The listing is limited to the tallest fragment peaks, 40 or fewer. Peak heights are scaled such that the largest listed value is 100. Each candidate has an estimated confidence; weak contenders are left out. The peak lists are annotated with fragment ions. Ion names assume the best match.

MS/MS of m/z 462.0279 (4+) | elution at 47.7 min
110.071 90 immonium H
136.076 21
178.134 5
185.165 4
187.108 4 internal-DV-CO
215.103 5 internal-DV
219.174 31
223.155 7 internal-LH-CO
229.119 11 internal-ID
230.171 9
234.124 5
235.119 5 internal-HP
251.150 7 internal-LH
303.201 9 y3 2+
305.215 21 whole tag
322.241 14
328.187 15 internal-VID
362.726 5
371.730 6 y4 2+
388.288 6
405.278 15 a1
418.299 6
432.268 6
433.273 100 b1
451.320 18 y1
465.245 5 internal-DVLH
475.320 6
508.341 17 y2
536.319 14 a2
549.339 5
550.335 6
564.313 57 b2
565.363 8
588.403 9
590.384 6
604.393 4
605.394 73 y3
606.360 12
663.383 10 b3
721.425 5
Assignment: [+304.2071]-QMVIDVLHPGK[+304.2071] (prob. 0.99)
Mods: a TMTpro tag on the N-terminus and a TMTpro tag on K11
Calculated mass: 1844.0839 Da
Error: -0.8 ppm
Backbone bonds with an ion: 7 of 10
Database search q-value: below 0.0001
Species: Homo sapiens
Neutral mass: 1844.082 Da

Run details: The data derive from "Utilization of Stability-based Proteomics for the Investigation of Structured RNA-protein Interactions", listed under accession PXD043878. The sample under study is from Homo sapiens. The sample: strain: LNCaP; material: nuclear lysate. Cleavage enzyme: trypsin. The fragmentation method was HCD, and the measurements were made on Orbitrap Exploris 480.